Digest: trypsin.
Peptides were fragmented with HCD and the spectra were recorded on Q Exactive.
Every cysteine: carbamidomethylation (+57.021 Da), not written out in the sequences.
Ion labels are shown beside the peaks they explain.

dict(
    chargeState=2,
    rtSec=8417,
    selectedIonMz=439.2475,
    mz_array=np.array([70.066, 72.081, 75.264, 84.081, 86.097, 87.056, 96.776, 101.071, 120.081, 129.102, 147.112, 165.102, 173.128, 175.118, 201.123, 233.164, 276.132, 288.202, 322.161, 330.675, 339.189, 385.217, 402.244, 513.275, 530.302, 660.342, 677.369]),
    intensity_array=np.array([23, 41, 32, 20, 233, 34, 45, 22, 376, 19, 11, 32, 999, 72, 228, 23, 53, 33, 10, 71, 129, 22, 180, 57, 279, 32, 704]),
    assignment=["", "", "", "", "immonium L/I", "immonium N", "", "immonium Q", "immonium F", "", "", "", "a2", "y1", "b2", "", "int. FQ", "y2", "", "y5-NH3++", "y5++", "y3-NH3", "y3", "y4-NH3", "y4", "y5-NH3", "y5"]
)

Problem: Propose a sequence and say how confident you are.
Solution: SLFQNLR, probability 0.99